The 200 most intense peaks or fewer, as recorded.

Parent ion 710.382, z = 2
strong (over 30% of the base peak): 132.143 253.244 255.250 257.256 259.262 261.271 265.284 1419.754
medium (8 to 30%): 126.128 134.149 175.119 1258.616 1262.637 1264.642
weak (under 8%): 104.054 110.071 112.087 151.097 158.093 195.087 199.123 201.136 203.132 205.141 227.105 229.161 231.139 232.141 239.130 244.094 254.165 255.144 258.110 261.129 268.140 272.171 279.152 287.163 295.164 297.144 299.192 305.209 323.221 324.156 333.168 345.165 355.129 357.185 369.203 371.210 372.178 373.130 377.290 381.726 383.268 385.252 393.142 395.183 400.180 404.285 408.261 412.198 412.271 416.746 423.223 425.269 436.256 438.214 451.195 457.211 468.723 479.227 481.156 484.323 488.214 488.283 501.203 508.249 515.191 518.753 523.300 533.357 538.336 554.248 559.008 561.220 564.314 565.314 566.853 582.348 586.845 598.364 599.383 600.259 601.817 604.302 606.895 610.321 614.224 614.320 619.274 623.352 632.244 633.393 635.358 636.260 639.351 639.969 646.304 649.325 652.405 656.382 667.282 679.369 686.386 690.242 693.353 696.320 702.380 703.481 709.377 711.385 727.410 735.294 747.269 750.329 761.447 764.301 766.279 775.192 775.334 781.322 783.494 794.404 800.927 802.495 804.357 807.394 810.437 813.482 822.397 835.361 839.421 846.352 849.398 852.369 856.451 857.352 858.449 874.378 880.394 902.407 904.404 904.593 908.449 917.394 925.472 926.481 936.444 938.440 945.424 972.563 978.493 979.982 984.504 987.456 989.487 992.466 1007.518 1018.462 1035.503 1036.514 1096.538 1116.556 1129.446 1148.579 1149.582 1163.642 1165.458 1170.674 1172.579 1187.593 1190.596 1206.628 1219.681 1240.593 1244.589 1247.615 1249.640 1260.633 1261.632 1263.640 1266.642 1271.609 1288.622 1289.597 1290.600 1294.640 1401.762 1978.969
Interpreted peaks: y1 +R at 175.12, y2 +P at 272.17, y3 +I at 385.25, y4 +V at 484.32, y5 +N at 598.36, y6 +E at 727.41, y7 +E at 856.45, y8 +Q at 984.50, b1 +[+304.2071]-M at 436.26, b2 +Q at 564.31, b3 +E at 693.35, b4 +E at 822.40, b5 +N at 936.44, b6 +V at 1035.50, b7 +I at 1148.58, y1-NH3 at 158.09, y2-NH3 at 255.14, y7-NH3 at 839.42, a1 at 408.26, a4 at 794.40, a5 at 908.45, a6 at 1007.52, parent at 1419.75, imm M at 104.05, imm R-NH3 at 112.09, reporter at 126.13, reporter at 132.14, reporter at 134.15, b2 isotope at 565.31, b6 isotope at 1036.51, b7 isotope at 1149.58
Likeliest peptide: [+304.2071]-MQEENVIPR
P(correct): 90%
Competing matches: -
Modifications: a TMTpro tag on the N-terminus; Theoretical neutral mass: 1418.7512 Da; Intensity explained: 39%; Cleavages seen: 8 of 8; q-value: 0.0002; Organism: Cricetulus griseus; Order taken from the database: none

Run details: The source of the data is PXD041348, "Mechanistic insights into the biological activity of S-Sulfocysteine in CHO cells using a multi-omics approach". Taxon: Cricetulus griseus. Experimental condition: run type: fraction series; strain: CHO-K1 GS; material: cells; extract: tryptic peptides, high pH reversed-phase fraction; fraction: fraction 2. The proteins were cleaved with trypsin. What were the spectra measured on? timsTOF Pro.